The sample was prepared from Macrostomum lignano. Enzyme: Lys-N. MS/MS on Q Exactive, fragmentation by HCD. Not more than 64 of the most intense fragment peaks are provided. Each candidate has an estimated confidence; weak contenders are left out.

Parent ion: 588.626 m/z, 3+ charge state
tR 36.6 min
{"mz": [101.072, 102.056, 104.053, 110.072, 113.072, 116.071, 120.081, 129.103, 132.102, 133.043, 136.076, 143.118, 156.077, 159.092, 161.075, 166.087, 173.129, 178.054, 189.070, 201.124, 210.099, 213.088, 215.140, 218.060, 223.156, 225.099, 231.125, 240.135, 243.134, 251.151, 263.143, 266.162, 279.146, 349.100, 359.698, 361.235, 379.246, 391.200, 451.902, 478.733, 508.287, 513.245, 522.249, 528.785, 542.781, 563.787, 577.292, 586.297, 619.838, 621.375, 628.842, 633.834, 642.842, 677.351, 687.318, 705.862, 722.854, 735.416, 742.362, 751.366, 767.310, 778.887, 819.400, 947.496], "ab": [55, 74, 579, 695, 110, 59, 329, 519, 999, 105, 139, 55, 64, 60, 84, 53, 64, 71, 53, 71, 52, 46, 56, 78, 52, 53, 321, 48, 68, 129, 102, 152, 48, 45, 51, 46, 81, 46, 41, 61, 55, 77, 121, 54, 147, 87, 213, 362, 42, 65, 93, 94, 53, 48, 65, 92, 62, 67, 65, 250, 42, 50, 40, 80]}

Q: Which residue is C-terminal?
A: L/I = leucine or isoleucine.

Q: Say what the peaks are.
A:
102.056	immonium E
104.053	immonium M
110.072	immonium H
132.102	y1
133.043	immonium C(cam)
161.075	int. GM-CO
173.129	int. SI-CO
189.070	int. GM
201.124	int. SI
213.088	int. PD
215.140	int. LE-CO
218.060	int. C[+57.0215]G
223.156	int. HL-CO
225.099	int. HS
243.134	int. LE
251.151	int. HL
263.143	y2
266.162	b2
349.100	int. C[+57.0215]GM
359.698	b6-NH3++
361.235	b3-H2O
379.246	b3
508.287	b4
542.781	b9++
577.292	b10-H2O++
586.297	b10++
621.375	b5
633.834	b11-H2O++
642.842	b11++
722.854	b12++
735.416	b6
742.362	b13-H2O++
751.366	b13++
947.496	b8

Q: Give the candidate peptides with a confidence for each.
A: KHLEINPDHSIC[+57.0215]GML (confidence 99%)

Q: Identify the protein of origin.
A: HATPase_c domain-containing protein (A0A1I8HGW6), residues 398 to 412; it is shared, with other genes numbering 3.